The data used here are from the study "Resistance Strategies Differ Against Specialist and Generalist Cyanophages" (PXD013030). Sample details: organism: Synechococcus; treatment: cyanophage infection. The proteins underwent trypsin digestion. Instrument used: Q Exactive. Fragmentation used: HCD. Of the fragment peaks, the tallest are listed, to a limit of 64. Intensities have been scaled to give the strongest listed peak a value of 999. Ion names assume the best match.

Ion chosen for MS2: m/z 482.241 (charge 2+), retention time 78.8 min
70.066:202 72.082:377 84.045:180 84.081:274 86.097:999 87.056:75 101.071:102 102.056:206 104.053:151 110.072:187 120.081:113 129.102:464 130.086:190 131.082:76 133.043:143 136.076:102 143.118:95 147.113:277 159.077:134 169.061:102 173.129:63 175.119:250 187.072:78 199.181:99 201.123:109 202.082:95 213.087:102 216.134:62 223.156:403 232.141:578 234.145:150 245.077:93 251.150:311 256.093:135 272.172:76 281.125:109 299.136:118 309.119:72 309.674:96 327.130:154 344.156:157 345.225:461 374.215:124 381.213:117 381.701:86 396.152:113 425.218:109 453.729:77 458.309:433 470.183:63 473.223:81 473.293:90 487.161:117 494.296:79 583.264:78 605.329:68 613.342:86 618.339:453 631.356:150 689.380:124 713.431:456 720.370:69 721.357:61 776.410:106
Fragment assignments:
84.081	imm. K-NH3
86.097	imm. L/I
87.056	a2
104.053	imm. M
110.072	imm. H
120.081	imm. F
129.102	y1-H2O
130.086	y1-NH3
147.113	y1
202.082	b3
216.134	y2-H2O
234.145	y2
381.213	y3
381.701	y6++
425.218	y7++
453.729	y8++
470.183	b5
494.296	y4
583.264	b6
613.342	y5-H2O
631.356	y5
Interpretation: GGSMHLFSK
Posterior probability: 99%
Matched intensity: 34%; Residues whose order the peaks leave open: none